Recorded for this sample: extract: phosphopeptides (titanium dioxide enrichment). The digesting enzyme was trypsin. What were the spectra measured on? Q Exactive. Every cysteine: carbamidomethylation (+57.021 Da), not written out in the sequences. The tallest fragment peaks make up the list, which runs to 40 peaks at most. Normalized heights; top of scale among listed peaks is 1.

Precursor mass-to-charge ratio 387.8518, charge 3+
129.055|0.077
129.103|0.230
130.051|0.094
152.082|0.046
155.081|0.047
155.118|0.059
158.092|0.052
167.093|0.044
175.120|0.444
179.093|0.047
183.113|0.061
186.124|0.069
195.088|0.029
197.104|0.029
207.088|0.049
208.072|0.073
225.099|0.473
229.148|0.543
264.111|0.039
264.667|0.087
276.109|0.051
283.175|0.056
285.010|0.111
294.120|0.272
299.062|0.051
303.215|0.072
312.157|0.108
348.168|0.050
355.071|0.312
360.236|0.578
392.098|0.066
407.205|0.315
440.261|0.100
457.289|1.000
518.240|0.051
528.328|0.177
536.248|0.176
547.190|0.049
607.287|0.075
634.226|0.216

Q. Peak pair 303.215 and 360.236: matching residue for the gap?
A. The residue mass of glycine (G) is 57.021, which matches the gap of 57.021.

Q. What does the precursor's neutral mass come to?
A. The calculation (m/z − 1.00728) × 3 returns 1160.534 Da.

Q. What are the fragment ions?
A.
175.120 → y1
303.215 → y2
360.236 → y3
457.289 → y4
229.148 → y4++
528.328 → y5
264.667 → y5++
225.099 → b2
392.098 → b3
634.226 → b5
158.092 → y1-NH3
440.261 → y4-NH3
207.088 → b2-H2O
294.120 → b3-H3PO4
407.205 → b4-H3PO4
536.248 → b5-H3PO4
607.287 → b6-H3PO4
197.104 → a2
155.081 → PG internal
186.124 → GK internal
283.175 → PGK internal
547.190 → HS(+79.97)LE internal

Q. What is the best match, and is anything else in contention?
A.
  SHS(+79.97)LEAPGKR, probability 98%